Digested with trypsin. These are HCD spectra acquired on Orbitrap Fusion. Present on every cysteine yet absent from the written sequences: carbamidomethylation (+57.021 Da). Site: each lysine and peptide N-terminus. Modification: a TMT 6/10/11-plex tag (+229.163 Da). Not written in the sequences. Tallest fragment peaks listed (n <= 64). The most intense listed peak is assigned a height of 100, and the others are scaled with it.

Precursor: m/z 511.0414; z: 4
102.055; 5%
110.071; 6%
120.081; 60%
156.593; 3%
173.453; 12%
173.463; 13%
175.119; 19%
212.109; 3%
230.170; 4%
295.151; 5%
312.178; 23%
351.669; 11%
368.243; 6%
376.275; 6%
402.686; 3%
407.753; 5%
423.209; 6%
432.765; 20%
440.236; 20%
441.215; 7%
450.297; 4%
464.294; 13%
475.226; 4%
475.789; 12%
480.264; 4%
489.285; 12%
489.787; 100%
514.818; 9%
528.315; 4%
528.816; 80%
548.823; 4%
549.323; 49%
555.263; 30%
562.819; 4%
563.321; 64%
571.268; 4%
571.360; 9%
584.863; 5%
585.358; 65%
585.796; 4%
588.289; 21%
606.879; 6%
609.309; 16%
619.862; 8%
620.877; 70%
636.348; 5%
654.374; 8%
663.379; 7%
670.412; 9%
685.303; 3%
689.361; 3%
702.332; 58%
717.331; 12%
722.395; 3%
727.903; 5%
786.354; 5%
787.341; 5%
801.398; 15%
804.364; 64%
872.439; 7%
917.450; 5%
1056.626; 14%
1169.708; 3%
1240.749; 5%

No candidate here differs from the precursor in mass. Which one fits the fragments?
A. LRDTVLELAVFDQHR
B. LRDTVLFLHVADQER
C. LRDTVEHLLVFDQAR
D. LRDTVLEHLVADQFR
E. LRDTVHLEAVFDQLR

Answer: A
A count of matched b and y ions gives 18 for A, 3 for B, 2 for C, 5 for D and 2 for E.

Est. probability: 0.99
Fragment matches: immonium E (102.055), immonium H (110.071), immonium F (120.081), y2++ (156.593), y1+ (175.119), y3-NH3++ (212.109), intact tag (230.170), y2-NH3+ (295.151), y2+ (312.178), y5++ (351.669), b5++ (407.753), y3-NH3+ (423.209), y3+ (440.236), b6++ (464.294), b7++ (528.816), y4+ (555.263), b8++ (585.358), b9++ (620.877), b10++ (670.412), y5-NH3+ (685.303), y5+ (702.332), y6+ (801.398), y7+ (872.439), b7+ (1056.626), b8+ (1169.708), b9+ (1240.749)